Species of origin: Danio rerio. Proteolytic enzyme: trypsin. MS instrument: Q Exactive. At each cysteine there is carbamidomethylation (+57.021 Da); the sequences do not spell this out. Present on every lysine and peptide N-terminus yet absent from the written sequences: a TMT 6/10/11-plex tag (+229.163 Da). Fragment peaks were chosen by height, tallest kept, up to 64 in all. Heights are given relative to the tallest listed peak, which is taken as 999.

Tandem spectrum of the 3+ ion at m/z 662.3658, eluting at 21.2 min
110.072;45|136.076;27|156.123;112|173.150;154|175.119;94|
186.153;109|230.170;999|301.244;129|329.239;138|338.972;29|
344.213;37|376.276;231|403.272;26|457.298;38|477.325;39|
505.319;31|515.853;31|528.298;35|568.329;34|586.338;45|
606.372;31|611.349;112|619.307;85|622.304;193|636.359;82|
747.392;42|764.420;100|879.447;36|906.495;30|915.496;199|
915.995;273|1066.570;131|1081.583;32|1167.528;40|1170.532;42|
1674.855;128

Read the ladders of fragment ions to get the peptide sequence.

The precursor is at m/z 662.3658, its charge is 3+, and its neutral mass is 1984.076 Da.

Take water plus a proton (19.018) as the start and read the y series from the C-terminus:
y1 376.276: +357.258 = K(+229.16)
y2 505.319: +129.043 = E
y3 636.359: +131.040 = M
y4 764.420: +128.061 = Q
y5 879.447: +115.027 = D
Taking the last y ion from MH+ leaves 1105.64 = a gap that this step does not resolve

b series (read from the N-terminus; start 1.007, a proton):
b1 329.239: +328.232 = V with the terminal +229.16
b2 457.298: +128.059 = Q
b3 586.338: +129.040 = E

Across the two ladders, b 586.338 to the complement of y 879.447: 520.31 = a gap that fits K(+229.16) + Y (order open)

Reading, N- to C-terminus: VQE(520.31 Da)DQMEK (unresolved stretches are given as masses).

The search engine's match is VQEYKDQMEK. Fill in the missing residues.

520.31: YK(tmt), 520.321 by calculation
The whole peptide comes to 1984.091 Da, against 1984.076 measured.

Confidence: 99%
What each peak is: 136.08 imm Y, 230.17 whole tag, 301.24 a1, 329.24 b1, 376.28 y1, 457.30 b2, 505.32 y2, 568.33 b3-H2O, 586.34 b3, 611.35 b6++, 636.36 y3, 747.39 y4-NH3, 764.42 y4, 879.45 y5